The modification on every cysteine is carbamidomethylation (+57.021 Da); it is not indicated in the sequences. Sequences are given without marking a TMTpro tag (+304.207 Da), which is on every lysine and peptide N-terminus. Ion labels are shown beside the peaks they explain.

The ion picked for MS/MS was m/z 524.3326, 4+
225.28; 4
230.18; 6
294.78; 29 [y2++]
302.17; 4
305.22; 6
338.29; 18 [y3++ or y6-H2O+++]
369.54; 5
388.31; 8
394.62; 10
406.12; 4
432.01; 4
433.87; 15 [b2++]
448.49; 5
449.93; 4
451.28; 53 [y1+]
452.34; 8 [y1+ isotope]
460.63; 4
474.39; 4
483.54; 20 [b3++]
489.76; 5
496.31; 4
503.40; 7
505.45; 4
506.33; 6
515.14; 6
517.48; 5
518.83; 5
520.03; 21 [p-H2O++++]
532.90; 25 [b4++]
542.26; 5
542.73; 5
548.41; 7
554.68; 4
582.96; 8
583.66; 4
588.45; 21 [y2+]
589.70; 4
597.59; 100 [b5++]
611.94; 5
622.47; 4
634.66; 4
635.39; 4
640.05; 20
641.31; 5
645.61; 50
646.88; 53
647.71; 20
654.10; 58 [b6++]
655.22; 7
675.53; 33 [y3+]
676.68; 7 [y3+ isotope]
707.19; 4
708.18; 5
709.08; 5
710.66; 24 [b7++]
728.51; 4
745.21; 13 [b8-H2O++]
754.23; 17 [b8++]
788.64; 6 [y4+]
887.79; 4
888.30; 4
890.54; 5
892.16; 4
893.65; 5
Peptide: KEVVEILSHK [0.99]
Formula: C77[13C]21H167N17[15N]6O25; Theoretical neutral mass: 2093.3030 Da; Precursor error: -0.8 ppm; Share of listed intensity explained: 57%; Backbone bonds with an ion: 8 of 9; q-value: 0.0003; From protein: Delphilin (Grid2ip, Q0QWG9); Position in protein: 881-890

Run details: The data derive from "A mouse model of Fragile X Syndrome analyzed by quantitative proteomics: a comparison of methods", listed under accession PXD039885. Sample origin: Mus musculus. Sample conditions: material: cerebellum; tmt mix: wild type and Fmr1 knockout. The proteins underwent trypsin digestion. These are HCD spectra acquired on Orbitrap Eclipse. Fragment tolerance: 0.5 m/z.